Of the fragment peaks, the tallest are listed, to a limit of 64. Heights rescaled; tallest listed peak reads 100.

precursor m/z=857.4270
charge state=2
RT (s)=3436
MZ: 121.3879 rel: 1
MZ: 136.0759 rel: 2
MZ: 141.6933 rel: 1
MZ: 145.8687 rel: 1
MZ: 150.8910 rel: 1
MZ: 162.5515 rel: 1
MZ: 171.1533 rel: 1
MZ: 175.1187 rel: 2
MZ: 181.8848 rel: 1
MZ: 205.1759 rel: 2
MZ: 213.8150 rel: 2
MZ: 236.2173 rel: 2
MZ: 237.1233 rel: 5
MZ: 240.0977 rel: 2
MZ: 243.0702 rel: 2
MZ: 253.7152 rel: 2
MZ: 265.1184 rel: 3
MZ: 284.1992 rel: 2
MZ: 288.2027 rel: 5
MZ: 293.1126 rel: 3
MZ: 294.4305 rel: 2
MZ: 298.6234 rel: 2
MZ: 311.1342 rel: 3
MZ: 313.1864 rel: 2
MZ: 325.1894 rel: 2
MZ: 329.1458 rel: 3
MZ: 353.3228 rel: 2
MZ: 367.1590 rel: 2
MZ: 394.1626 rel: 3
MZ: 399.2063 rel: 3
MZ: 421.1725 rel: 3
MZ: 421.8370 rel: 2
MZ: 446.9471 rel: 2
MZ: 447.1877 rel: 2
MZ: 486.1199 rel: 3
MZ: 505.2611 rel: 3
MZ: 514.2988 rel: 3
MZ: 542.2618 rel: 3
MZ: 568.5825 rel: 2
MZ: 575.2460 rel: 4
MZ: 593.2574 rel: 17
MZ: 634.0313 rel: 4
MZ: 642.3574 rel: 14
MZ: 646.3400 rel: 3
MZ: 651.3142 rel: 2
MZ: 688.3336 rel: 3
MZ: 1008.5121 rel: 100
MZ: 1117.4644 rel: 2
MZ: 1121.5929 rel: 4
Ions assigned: [(136.0759, "imm. Y"), (175.1187, "y1"), (237.1233, "a2"), (265.1184, "b2"), (288.2027, "y2"), (293.1126, "internal-YE"), (311.1342, "internal-EQA-H2O"), (313.1864, "internal-QAI"), (329.1458, "internal-EQA"), (367.1590, "internal-PGPD"), (394.1626, "b3"), (421.1725, "internal-YEQ"), (514.2988, "y4"), (575.2460, "b5-H2O"), (593.2574, "b5"), (642.3574, "y6"), (688.3336, "b6-H2O"), (1008.5121, "y10"), (1121.5929, "y11")]
Candidate: TYEQAIPGPDGAPELR
Confidence: very high, 99%
Mods: none
Cleavages seen: 8 of 15
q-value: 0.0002
Taxon: Candidatus Thiodictyon
Precursor neutral mass: 1712.839 Da

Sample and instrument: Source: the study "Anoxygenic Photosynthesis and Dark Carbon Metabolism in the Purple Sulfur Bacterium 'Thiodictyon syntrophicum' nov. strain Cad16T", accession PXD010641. Sampled organism(s): Candidatus Thiodictyon syntrophicum str. Cad16. The sample: strain: Cad16T; genome: GCA_002813775.1; material: cells from in situ dialysis bag culture; medium: autotrophic Pfennig's medium II; setting: Lake Cadagno chemocline, in situ. Digestion was done with trypsin. The mass spectrometer used was Q Exactive, with HCD as the fragmentation method.